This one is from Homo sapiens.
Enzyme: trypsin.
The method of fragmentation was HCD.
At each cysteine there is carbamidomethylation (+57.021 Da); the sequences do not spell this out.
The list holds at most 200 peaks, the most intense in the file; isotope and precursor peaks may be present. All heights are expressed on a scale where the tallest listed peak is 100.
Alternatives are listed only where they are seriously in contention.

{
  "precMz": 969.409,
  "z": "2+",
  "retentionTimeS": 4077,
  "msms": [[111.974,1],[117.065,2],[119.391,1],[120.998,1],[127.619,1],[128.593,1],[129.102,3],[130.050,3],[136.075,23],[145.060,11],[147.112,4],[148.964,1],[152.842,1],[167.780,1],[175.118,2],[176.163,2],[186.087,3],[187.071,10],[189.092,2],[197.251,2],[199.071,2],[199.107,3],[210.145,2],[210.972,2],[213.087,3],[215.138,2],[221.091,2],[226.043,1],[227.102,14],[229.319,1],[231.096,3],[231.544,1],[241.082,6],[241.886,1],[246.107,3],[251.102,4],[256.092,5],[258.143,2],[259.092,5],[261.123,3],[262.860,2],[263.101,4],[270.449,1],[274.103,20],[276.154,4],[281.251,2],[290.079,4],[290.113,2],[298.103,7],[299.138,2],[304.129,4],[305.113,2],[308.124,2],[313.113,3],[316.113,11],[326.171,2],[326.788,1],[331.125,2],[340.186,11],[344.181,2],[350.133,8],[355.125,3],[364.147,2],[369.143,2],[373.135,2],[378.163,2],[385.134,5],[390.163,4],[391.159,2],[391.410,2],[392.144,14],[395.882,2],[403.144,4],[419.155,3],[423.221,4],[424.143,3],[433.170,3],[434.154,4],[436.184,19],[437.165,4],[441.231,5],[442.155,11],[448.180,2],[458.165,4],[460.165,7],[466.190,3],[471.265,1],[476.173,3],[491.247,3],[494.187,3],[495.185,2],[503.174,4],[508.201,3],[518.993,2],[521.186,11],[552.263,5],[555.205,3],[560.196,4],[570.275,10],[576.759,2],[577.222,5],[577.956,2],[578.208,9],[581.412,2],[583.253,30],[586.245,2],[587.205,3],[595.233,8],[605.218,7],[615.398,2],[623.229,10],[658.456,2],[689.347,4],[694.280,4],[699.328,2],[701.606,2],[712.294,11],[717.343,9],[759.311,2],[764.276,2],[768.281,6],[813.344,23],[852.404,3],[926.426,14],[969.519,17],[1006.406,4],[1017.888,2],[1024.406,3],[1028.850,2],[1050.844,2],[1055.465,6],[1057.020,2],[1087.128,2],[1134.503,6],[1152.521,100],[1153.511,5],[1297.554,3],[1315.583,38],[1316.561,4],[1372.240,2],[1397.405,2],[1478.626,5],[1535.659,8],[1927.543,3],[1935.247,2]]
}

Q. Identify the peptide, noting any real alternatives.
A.
1) SGEEGYYPELTEFCEK: 99%

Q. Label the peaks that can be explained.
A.
y1: 147.112
y2: 276.154
y3: 436.184
y4: 583.253
y5: 712.294
y6: 813.344
y7: 926.426
y8: 1055.465
y9: 1152.521
y9(2+): 576.759
y10: 1315.583
y12: 1535.659
b2: 145.060
b3: 274.103
b4: 403.144
b5: 460.165
b6: 623.229
y1-18: 129.102
y2-18: 258.143
y3-17: 419.155
y5-18: 694.280
y9-18: 1134.503
b3-18: 256.092
b4-18: 385.134
b5-18: 442.155
b6-18: 605.218
b7-18: 768.281
a2: 117.065
a3: 246.107
a6: 595.233
int(GE): 187.071
int(PE-28): 199.107
int(TE-18): 213.087
int(LT): 215.138
int(GY): 221.091
int(PE): 227.102
int(TE): 231.096
int(EE-18): 241.082
int(EE): 259.092
int(YP): 261.123
int(CE): 290.079
int(GEE-18): 298.103
int(GEE): 316.113
int(ELT-18): 326.171
int(PEL): 340.186
int(ELT): 344.181
int(EGY): 350.133
int(GEEG): 373.135
int(TEF): 378.163
int(YPE): 390.163
int(PELT): 441.231
int(LTEF): 491.247
int(PELTE): 570.275
int(PELTEF): 717.343
immonium Y: 136.075

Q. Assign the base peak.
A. The peak at m/z 1152.521 is y9: the last 9 residues (PELTEFCEK), charge 1+.

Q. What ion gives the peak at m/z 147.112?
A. The peak at m/z 147.112 is assigned to y1, which represents the last residue (K), charge 1+.

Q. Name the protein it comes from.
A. Sperm-associated antigen 1 (SPAG1, Q07617), residues 48 to 63.